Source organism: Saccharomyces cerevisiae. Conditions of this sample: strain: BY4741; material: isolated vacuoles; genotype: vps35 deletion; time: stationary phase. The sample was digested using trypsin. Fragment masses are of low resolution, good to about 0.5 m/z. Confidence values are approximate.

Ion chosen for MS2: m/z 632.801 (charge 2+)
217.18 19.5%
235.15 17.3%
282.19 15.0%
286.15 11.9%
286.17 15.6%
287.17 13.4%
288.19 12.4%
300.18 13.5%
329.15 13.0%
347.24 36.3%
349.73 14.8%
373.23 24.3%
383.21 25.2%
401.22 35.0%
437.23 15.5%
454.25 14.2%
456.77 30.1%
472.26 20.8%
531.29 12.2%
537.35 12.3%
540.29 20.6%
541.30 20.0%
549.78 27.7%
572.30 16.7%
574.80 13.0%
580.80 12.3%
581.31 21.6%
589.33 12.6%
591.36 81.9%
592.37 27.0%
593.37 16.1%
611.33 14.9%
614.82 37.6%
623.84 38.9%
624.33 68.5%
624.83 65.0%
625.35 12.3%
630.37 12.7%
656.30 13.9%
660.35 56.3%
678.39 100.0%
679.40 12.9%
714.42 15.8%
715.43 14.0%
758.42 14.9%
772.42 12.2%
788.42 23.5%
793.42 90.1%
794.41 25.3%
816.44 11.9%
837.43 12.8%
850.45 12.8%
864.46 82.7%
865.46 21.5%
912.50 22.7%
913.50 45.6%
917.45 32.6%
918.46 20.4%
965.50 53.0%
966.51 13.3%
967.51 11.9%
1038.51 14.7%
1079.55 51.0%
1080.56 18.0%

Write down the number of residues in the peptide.
12 amino acid residues.

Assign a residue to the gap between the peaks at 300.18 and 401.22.
The residue mass of threonine (T) is 101.05, which matches the gap of 101.04.

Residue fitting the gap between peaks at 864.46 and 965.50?
Taking the difference yields 101.04, in agreement with threonine (T), residue mass 101.05.

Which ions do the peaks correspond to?
y3 +TAR at 347.24; y5 +PF at 591.36; y6 +S at 678.39; y7 +D at 793.42; y8 +A at 864.46; y9 +T at 965.50; y10 +N at 1079.55; y10^2+ at 540.29; b3 +NAN at 300.18; b4 +T at 401.22; b5 +A at 472.26; b3-H2O at 282.19; b4-H2O at 383.21; b5-H2O at 454.25; b7-H2O at 656.30; a4 at 373.23; p-H2O^2+ at 623.84; y5 iso1 at 592.37; y6 iso1 at 679.40; y7 iso1 at 794.41; y8 iso1 at 865.46; y9 iso1 at 966.51; y10 iso1 at 1080.56

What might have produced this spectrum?
NANTADSPFTAR
Estimated confidence: 99%